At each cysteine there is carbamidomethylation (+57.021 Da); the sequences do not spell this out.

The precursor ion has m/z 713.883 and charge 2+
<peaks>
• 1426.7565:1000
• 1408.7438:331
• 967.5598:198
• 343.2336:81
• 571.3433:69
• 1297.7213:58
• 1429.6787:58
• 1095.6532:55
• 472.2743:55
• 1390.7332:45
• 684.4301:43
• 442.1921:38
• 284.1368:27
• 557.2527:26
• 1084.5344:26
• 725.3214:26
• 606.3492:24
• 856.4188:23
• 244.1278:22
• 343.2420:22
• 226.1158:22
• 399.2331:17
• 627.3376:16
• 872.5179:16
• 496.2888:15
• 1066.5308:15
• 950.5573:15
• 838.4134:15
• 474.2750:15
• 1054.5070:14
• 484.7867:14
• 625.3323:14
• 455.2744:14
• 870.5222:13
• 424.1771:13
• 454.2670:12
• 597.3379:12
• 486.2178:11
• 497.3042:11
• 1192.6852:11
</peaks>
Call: ESDKPWIVEPVK
Conf.: 0.99
Chemical formula: C66H103N15O20; Theoretical neutral mass: 1425.7504 Da; Share of listed intensity explained: 72%; Bonds covered: 8 of 11; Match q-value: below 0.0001; Source protein: Carbamoyl phosphate synthase large chain (carB, Q9A4D6); Residues: 977-988
Ions assigned:
<peaks>
• 1426.7565:1000 precursor
• 1408.7438:331 unknown
• 967.5598:198 y8
• 343.2336:81 y3
• 571.3433:69 y5
• 1297.7213:58 y11
• 1429.6787:58 unknown
• 1095.6532:55 y9
• 472.2743:55 y4
• 1390.7332:45 unknown
• 684.4301:43 y6
• 442.1921:38 b4-H2O
• 284.1368:27 unknown
• 557.2527:26 b5
• 1084.5344:26 b9
• 725.3214:26 b6-H2O
• 606.3492:24 unknown
• 856.4188:23 b7
• 244.1278:22 unknown
• 343.2420:22 unknown
• 226.1158:22 unknown
• 399.2331:17 unknown
• 627.3376:16 unknown
• 872.5179:16 unknown
• 496.2888:15 internal PWIV
• 1066.5308:15 b9-H2O
• 950.5573:15 unknown
• 838.4134:15 b7-H2O
• 474.2750:15 unknown
• 1054.5070:14 unknown
• 484.7867:14 unknown
• 625.3323:14 internal PWIVE
• 455.2744:14 unknown
• 870.5222:13 y7
• 424.1771:13 unknown
• 454.2670:12 y4-H2O
• 597.3379:12 y10-NH3²⁺
• 486.2178:11 unknown
• 497.3042:11 unknown
• 1192.6852:11 y10-H2O
</peaks>

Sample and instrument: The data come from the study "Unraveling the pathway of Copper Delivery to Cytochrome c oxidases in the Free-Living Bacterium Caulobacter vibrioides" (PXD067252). The sample was sourced from Caulobacter vibrioides NA1000. Experimental condition: strain: NA1000; material: whole cells. Enzyme used for proteolysis: trypsin. Data were collected on timsTOF Pro.